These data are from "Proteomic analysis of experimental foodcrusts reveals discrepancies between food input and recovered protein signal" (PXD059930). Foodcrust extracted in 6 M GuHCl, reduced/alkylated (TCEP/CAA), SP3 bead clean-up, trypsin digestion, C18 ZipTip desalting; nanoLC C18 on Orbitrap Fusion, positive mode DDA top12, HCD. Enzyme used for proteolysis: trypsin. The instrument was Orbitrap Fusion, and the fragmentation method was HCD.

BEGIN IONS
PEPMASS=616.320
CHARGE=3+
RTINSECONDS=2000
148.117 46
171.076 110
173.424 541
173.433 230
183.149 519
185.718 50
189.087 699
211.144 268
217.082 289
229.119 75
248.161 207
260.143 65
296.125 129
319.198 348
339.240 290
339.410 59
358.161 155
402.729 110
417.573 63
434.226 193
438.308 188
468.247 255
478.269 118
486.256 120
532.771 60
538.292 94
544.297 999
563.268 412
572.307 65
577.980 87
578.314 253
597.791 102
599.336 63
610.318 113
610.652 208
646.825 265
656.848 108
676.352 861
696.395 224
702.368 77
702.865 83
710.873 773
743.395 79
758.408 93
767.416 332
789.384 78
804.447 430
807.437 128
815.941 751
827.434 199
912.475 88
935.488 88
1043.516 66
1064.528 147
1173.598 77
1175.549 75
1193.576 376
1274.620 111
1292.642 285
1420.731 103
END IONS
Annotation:
mz,ion
248.161,y2 +TK
319.198,y3 +A
434.226,y4 +D
563.268,y5 +E
676.352,y6 +L
804.447,y7 +K
402.729,y7(2+)
935.488,y8 +M
468.247,y8(2+)
1064.528,y9 +E
532.771,y9(2+)
1193.576,y10 +E
1292.642,y11 +V
646.825,y11(2+)
1420.731,y12 +K
710.873,y12(2+)
767.416,y13(2+) +L
815.941,y14(2+) +P
544.297,y14(3+)
577.980,y15(3+) +T
217.082,b2 +DT
912.475,b8
1043.516,b9 +M
758.408,y13-H2O(2+)
296.125,b3-H2O
538.292,b5-NH3
189.087,a2
610.318,parent-H2O(3+)
610.652,parent-NH3(3+)
183.149,int PL-CO
211.144,int PL
229.119,int VE
260.143,int MK
339.240,int PLK
358.161,int VEE
438.308,int PLKV
486.256,int KVEE
696.395,int PLKVEE
Proposed peptides:
1. DTPLKVEEMKLEDATK - 99%
Molecular formula: C79H135N19O29S
Monoisotopic mass: 1845.9394 Da
Cleavages seen: 14 of 15
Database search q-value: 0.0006
Protein match: Calcium-transporting ATPase (atp2a1l, A0A1S3NFL1)
Residues the ladder does not order: T15-K16